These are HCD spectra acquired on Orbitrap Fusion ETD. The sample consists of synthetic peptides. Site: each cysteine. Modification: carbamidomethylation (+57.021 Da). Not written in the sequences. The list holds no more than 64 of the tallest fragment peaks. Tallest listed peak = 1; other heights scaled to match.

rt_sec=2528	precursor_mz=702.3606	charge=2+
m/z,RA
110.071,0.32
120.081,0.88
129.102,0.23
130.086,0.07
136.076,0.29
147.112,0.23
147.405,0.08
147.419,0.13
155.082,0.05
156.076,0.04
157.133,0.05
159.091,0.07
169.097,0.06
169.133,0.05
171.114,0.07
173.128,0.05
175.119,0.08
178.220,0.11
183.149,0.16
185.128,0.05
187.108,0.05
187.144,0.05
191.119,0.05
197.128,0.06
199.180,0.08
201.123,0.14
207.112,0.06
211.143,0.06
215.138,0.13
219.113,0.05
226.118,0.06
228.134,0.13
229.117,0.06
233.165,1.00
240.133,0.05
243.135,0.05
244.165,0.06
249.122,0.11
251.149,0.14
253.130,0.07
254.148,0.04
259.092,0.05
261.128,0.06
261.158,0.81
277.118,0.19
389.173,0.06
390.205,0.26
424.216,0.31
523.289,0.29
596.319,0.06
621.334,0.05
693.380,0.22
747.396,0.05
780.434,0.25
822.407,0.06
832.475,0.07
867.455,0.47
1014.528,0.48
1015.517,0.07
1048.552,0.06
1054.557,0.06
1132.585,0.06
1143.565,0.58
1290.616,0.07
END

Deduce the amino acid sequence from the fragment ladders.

A neutral mass of 1402.707 Da follows from the precursor at m/z 702.3606 with charge 2+.

Start at 19.018 (water plus a proton) and follow the y series from the C-terminus:
y1 147.112: +128.094 = K
y3 424.216: +277.104 = a gap, perhaps N + Y
y4 523.289: +99.073 = V
y6 693.380: +170.091 = a gap, perhaps A + V, or G + L/I
y8 867.455: +174.075 = a gap consistent with S + S
y9 1014.528: +147.073 = F
From the final y ion to the full peptide (MH+): 389.19 = an unread stretch

b series, reading in from the N-terminus, initial value a proton (1.007):
b2 261.158: +260.151 = a gap, perhaps F + L/I
b3 390.205: +129.047 = E
b? 1143.565: +753.360 = an unread stretch
Going from the last b ion to the whole peptide (MH+ minus water): 242.14 = a gap, perhaps E + L/I, or K + N

Across the two ladders, b 1143.565 to the complement of y 424.216: 163.06 = Y
Across the two ladders, b 1143.565 to the complement of y 147.112: 114.04 = N

That gives <gap 260.151>EF<gap 174.075><gap 170.091>VYNK; these steps do not settle the rest.

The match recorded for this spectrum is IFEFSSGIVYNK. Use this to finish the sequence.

260.151: IF, 260.152 by calculation
174.075: SS, 174.064 by calculation
170.091: GI, 170.106 by calculation
Peptide mass: 1402.713 Da (calculated).

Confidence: near certain, 99%
Fragment ions: a2 233.165, imm F 120.081, b2 261.158, b10 1143.565, y9 1014.528, y8 867.455, y3 424.216, imm Y 136.076, y4 523.289, b3 390.205, y7 780.434, y1 147.112, y1-H2O 129.102, y6 693.380, int FE 277.118, int FE-CO 249.122, y9 iso1 1015.517, int GI 171.114, y11 1290.616, y1-NH3 130.086